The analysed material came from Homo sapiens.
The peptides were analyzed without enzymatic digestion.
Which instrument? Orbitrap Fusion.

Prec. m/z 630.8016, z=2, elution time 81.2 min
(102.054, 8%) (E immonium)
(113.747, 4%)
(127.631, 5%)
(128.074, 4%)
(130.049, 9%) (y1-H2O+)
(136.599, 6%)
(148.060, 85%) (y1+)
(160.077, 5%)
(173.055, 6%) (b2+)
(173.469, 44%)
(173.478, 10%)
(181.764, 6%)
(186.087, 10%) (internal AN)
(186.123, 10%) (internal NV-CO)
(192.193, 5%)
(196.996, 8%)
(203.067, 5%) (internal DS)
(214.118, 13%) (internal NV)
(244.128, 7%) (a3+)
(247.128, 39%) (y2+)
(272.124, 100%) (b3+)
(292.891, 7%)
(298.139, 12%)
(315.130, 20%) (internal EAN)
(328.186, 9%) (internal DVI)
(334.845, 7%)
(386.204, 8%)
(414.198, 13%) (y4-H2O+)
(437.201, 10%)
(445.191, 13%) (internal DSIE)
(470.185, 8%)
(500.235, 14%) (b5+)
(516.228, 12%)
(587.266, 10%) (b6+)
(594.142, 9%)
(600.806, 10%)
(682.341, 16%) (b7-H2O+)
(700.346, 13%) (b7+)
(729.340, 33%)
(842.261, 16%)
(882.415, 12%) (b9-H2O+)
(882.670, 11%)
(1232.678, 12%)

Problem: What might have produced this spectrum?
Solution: GDVIDSIEANVE
Conf.: almost certain, 99%

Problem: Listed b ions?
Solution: b2, b3, b5, b6 and b7.

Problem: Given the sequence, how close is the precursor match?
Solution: The deviation from the calculated m/z of 630.8013 is +0.4 ppm.